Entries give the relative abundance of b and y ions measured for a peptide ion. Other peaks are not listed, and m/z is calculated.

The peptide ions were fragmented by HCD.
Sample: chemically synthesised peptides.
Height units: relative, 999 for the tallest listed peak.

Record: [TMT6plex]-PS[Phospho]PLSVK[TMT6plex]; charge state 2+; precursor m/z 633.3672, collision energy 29
(376.2757; 220) = y1
(475.3441; 110) = y2
(494.2213; 420) = b2
(562.3762; 120) = y3
(675.4603; 10) = y4
(704.3582; 30) = b4
(772.5130; 999) = y5

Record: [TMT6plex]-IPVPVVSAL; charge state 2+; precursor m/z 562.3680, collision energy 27
(132.1019; 117) = y1
(203.1390; 244) = y2
(290.1711; 159) = y3
(343.2543; 128) = b1
(389.2395; 85) = y4
(488.3079; 53) = y5
(539.3754; 925) = b3
(585.3607; 53) = y6
(735.4966; 999) = b5
(834.5651; 489) = b6
(921.5970; 191) = b7
(992.6342; 64) = b8

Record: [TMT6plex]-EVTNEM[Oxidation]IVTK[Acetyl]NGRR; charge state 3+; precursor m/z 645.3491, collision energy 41
(166.1137; 20) = y2(2+)
(175.1190; 929) = y1
(194.6244; 20) = y3(2+)
(251.6459; 60) = y4(2+)
(331.2201; 250) = y2
(336.6986; 260) = y5(2+)
(359.2128; 539) = b1
(387.2225; 120) = y6(2+)
(388.2415; 60) = y3
(436.7567; 120) = y7(2+)
(458.2812; 609) = b2
(493.2987; 110) = y8(2+)
(502.2845; 50) = y4
(559.3289; 539) = b3
(672.3900; 130) = y5
(673.3718; 799) = b4
(688.3592; 50) = y11(2+)
(773.4377; 220) = y6
(802.4144; 999) = b5
(872.5061; 110) = y7
(880.4641; 40) = b13(2+)
(949.4498; 100) = b6
(985.5901; 30) = y8

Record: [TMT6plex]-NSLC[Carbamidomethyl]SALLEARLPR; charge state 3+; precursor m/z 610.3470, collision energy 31
(175.1190; 290) = y1
(271.1821; 20) = y4(2+)
(272.1717; 190) = y2
(306.7007; 999) = y5(2+)
(344.2131; 100) = b1
(371.2219; 30) = y6(2+)
(385.2558; 160) = y3
(427.7640; 70) = y7(2+)
(431.2452; 110) = b2
(484.3060; 60) = y8(2+)
(544.3292; 200) = b3
(563.3406; 40) = y10(2+)
(612.3940; 70) = y5
(643.3559; 90) = y11(2+)
(699.8979; 100) = y12(2+)
(704.3599; 130) = b4
(722.8926; 270) = b11(2+)
(741.4366; 110) = y6
(779.4346; 190) = b12(2+)
(791.3919; 140) = b5
(827.9611; 240) = b13(2+)
(854.5207; 90) = y7
(862.4290; 619) = b6
(967.6047; 40) = y8
(975.5131; 390) = b7
(1088.5972; 90) = b8
(1217.6398; 300) = b9

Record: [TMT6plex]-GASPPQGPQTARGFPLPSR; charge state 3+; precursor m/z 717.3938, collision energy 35
(120.0811; 94) = imm. F
(175.1190; 716) = y1
(262.1510; 57) = y2
(287.1917; 151) = b1
(358.2288; 283) = b2
(359.2037; 264) = y3
(445.2608; 999) = b3
(500.7880; 57) = y9(2+)
(542.3136; 38) = b4
(551.3118; 38) = y10(2+)
(569.3406; 302) = y5
(639.3663; 38) = b5
(663.8675; 75) = y12(2+)
(689.3754; 170) = b12(2+)
(692.3782; 94) = y13(2+)
(716.4090; 94) = y6
(717.8862; 509) = b13(2+)
(767.4249; 339) = b6
(773.4304; 358) = y7
(791.4204; 358) = b14(2+)
(804.9339; 170) = y15(2+)
(824.4464; 339) = b7
(839.9468; 151) = b15(2+)
(853.4603; 584) = y16(2+)
(896.4888; 547) = b16(2+)
(896.9763; 716) = y17(2+)
(932.4948; 151) = y18(2+)
(988.5312; 396) = b18(2+)
(1049.5577; 57) = b9